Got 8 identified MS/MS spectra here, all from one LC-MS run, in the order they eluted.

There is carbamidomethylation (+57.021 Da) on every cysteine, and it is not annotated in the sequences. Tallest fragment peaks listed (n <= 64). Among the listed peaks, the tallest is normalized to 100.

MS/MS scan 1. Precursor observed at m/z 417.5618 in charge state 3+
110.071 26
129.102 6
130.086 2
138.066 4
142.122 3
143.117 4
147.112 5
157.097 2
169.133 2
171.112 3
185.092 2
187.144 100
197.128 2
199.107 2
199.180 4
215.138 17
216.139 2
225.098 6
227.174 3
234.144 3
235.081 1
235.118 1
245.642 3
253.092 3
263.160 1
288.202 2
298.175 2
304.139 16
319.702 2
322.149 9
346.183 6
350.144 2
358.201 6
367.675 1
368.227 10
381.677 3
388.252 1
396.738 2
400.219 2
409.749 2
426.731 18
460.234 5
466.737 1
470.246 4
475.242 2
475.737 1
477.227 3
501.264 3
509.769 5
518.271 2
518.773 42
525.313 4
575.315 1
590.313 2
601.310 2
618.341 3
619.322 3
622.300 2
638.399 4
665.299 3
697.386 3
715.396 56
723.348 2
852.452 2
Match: TLPSHPVTPSSK
Probability correct: 99%
Backbone bonds with an ion: 8 of 11
Organism: Homo sapiens
Observed mass: 1249.664 Da
Fragment matches:
110.071,imm H
129.102,y(1)-18
130.086,y(1)-17
147.112,y(1)
157.097,int(PS-28)
171.112,int(TP-28)
185.092,int(PS)
187.144,a(2)
197.128,b(2)-18
199.107,int(TP)
215.138,b(2)
216.139,b(2) 13C
225.098,int(SH)
234.144,y(2)
235.118,int(HP)
298.175,int(LPS)
304.139,int(PSH-18)
322.149,int(PSH)
346.183,y(10)^3
358.201,y(7)^2
400.219,y(4)-18
426.731,y(8)^2
470.246,y(9)^2
501.264,y(5)-18
509.769,y(10)-18^2
518.271,b(5)-18
518.773,y(10)^2
575.315,y(11)^2
618.341,y(6)
619.322,int(PSHPVT)
697.386,y(7)-18
715.396,y(7)
852.452,y(8)

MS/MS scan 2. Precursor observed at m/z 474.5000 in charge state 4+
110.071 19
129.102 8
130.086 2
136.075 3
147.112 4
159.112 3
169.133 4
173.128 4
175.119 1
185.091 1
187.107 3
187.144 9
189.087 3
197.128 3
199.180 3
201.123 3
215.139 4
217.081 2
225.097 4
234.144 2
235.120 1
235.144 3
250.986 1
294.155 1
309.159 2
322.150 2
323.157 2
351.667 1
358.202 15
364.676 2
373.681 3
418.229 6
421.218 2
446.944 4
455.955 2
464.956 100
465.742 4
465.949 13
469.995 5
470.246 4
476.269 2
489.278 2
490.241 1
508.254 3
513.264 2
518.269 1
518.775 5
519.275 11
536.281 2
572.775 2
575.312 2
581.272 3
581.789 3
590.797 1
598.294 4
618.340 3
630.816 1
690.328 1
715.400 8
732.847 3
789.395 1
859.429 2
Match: HSVPSHTLPSHPVTPSSK
Probability correct: 98%
Backbone bonds with an ion: 13 of 17
Organism: Homo sapiens
Observed mass: 1893.971 Da
Fragment matches:
110.071,imm H
129.102,y(1)-18
130.086,y(1)-17
147.112,y(1)
225.097,b(2)
234.144,y(2)
322.150,int(PSH)
323.157,b(6)^2
358.202,y(7)^2
364.676,b(7)-18^2
373.681,b(7)^2
418.229,y(4)
421.218,b(4)
469.995,precursor-18^4
470.246,y(9)^2
490.241,b(5)-18
508.254,b(5)
513.264,b(10)-18^2
518.269,int(PSHPV)
518.775,y(10)^2
519.275,y(5)
536.281,int(PSHTL)
575.312,y(11)^2
581.789,b(11)-18^2
590.797,b(11)^2
618.340,y(6)
715.400,y(7)
859.429,b(8)

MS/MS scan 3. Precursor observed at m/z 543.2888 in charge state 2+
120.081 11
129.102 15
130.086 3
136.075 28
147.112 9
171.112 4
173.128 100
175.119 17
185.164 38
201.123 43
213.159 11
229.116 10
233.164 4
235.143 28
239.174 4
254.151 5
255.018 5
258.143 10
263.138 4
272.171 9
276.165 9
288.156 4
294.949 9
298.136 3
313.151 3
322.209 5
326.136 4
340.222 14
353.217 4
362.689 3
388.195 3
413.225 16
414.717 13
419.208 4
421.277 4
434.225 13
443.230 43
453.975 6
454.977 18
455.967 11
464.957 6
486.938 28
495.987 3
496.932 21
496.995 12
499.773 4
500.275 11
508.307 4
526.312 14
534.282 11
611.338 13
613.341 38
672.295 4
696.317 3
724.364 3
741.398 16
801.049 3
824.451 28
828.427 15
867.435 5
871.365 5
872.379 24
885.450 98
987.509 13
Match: SLGSQSLHTR
Probability correct: 99%
Backbone bonds with an ion: 9 of 9
Organism: Homo sapiens
Observed mass: 1084.563 Da
Fragment matches:
171.112,int(LG)
173.128,a(2)
175.119,y(1)
201.123,b(2)
258.143,b(3)
276.165,y(2)
362.689,y(6)-17^2
413.225,y(3)
414.717,y(7)^2
434.225,y(8)-18^2
443.230,y(8)^2
499.773,y(9)^2
526.312,y(4)
534.282,precursor-18^2
613.341,y(5)
724.364,y(6)-17
741.398,y(6)
828.427,y(7)
867.435,y(8)-18
885.450,y(8)

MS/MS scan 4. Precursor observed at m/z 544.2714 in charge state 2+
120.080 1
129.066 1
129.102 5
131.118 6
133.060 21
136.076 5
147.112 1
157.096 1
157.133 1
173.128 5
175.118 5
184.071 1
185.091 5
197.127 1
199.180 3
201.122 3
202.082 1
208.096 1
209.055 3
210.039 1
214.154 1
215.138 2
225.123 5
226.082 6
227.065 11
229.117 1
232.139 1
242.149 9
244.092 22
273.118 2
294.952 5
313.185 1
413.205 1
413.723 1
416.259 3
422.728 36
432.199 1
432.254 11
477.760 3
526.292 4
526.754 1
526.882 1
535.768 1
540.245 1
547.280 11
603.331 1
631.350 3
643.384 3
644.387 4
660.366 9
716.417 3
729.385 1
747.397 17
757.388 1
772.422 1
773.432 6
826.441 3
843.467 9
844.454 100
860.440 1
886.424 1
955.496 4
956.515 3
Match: DQPSLDSLGR
Probability correct: 99%
Backbone bonds with an ion: 7 of 9
Organism: Homo sapiens
Observed mass: 1086.528 Da
Fragment matches:
157.096,int(PS-28)
173.128,int(SL-28)
175.118,y(1)
185.091,int(PS)
201.122,int(SL)
226.082,b(2)-18
227.065,b(2)-17
229.117,int(LD)
232.139,y(2)
244.092,b(2)
413.205,int(PSLD)
413.723,y(8)-18^2
422.728,y(8)^2
432.254,y(4)
547.280,y(5)
660.366,y(6)
729.385,y(7)-18
747.397,y(7)
826.441,y(8)-18
844.454,y(8)
Likely also present: LQAENLQLR [z=2] - b(2) 242.149, b(3) 313.185, y(3) 416.259, y(5) 643.384, y(7) 843.467

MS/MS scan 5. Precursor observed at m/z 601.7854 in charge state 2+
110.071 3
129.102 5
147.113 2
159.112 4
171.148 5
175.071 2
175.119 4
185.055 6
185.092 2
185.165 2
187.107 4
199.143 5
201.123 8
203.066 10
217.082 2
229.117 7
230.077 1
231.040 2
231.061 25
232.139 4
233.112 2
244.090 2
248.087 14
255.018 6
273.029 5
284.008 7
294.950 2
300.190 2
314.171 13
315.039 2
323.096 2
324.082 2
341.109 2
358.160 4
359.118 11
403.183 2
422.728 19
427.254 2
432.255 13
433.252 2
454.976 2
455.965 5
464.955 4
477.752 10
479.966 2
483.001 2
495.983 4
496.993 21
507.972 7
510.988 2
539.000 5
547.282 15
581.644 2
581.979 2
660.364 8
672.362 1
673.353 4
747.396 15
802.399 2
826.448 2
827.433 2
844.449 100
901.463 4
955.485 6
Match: DDQPSLDSLGR
Probability correct: 99%
Backbone bonds with an ion: 8 of 10
Organism: Homo sapiens
Observed mass: 1201.556 Da
Fragment matches:
175.119,y(1)
185.092,int(PS)
201.123,int(SL)
203.066,a(2)
229.117,int(LD)
231.061,b(2)
232.139,y(2)
244.090,int(DQ)
341.109,b(3)-18
359.118,b(3)
403.183,int(SLDS)
422.728,y(8)^2
432.255,y(4)
477.752,y(9)-18^2
547.282,y(5)
660.364,y(6)
747.396,y(7)
844.449,y(8)
955.485,y(9)-17

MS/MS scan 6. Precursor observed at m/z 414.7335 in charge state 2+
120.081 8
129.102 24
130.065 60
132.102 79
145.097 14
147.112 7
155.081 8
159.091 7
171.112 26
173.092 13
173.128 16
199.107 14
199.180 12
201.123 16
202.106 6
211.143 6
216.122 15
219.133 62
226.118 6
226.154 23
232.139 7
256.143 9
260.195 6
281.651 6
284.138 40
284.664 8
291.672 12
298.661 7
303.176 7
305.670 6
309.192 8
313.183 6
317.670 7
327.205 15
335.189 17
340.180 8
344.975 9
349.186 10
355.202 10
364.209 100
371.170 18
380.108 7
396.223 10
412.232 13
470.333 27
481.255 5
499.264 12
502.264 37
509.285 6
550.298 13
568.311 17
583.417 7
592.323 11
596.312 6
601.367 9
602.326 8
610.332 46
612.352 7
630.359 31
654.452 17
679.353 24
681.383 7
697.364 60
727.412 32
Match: TPKPWSL
Probability correct: 95%
Backbone bonds with an ion: 5 of 6
Organism: Homo sapiens
Observed mass: 827.452 Da
Fragment matches:
132.102,y(1)
159.091,imm W
171.112,a(2)
199.107,b(2)
201.123,y(2)-18
219.133,y(2)
226.154,int(PK)
256.143,int(PW-28)
284.138,int(PW)
305.670,b(5)^2
309.192,b(3)-18
327.205,b(3)
340.180,b(6)-18^2
349.186,b(6)^2
355.202,y(6)-18^2
364.209,y(6)^2
371.170,int(PWS)
412.232,int(KPW)
499.264,int(KPWS)
502.264,y(4)
509.285,int(PKPW)
592.323,b(5)-18
610.332,b(5)
612.352,y(5)-18
630.359,y(5)
679.353,b(6)-18
697.364,b(6)
727.412,y(6)

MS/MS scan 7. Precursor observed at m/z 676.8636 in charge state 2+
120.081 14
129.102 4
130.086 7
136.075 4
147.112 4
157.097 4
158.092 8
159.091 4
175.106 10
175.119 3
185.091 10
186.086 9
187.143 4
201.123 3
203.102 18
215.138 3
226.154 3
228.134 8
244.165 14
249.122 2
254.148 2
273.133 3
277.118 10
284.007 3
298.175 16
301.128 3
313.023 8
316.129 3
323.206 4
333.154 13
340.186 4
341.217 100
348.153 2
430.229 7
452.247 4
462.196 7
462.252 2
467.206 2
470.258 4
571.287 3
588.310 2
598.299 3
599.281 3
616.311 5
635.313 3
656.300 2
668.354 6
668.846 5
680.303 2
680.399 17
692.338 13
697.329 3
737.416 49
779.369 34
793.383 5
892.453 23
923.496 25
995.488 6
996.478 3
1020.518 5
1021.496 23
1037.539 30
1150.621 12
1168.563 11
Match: TTINWGPLEPPK
Probability correct: 99%
Backbone bonds with an ion: 9 of 11
Organism: Homo sapiens
Observed mass: 1351.713 Da
Fragment matches:
129.102,y(1)-18
130.086,y(1)-17
147.112,y(1)
159.091,imm W
175.106,a(2)
185.091,b(2)-18
187.143,int(TI-28)
203.102,b(2)
215.138,int(TI)
226.154,y(2)-18
228.134,int(IN)
244.165,y(2)
273.133,int(NW-28)
298.175,b(3)-18
301.128,int(NW)
323.206,y(3)-18
340.186,int(PLE)
341.217,y(3)
430.229,b(4)
452.247,y(4)-18
462.252,y(8)^2
470.258,y(4)
588.310,a(5)
598.299,b(5)-18
599.281,b(5)-17
616.311,b(5)
656.300,b(6)-17
668.354,precursor-17^2
680.399,y(6)
737.416,y(7)
923.496,y(8)
995.488,b(9)-17
1020.518,y(9)-17
1037.539,y(9)
1150.621,y(10)

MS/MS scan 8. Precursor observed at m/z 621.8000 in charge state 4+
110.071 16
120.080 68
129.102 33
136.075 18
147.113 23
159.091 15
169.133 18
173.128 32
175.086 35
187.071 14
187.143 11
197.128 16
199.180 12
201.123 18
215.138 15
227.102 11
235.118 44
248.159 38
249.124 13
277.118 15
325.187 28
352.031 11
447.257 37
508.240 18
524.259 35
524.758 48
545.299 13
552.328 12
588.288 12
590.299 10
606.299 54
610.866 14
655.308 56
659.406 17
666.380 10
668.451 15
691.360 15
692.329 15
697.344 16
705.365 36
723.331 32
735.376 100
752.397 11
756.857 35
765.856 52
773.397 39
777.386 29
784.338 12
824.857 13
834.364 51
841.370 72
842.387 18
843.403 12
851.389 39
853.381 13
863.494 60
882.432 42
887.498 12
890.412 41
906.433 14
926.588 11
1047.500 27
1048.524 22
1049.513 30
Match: HPSAVNVLTEHSEELGEFMETK
Probability correct: 90%
Backbone bonds with an ion: 10 of 21
Organism: Homo sapiens
Observed mass: 2483.171 Da
Fragment matches:
110.071,imm H
120.080,imm F
129.102,y(1)-18
147.113,y(1)
235.118,b(2)
248.159,y(2)
508.240,y(4)
588.288,b(6)-18
606.299,b(6)
655.308,y(5)
692.329,b(13)-18^2
705.365,b(7)
756.857,b(14)-18^2
765.856,b(14)^2
824.857,y(14)-18^2
841.370,y(7)
842.387,b(16)-17^2
890.412,y(15)^2
906.433,b(17)-18^2
1048.524,b(10)

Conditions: The specimen is from Homo sapiens. Dissociation method: HCD.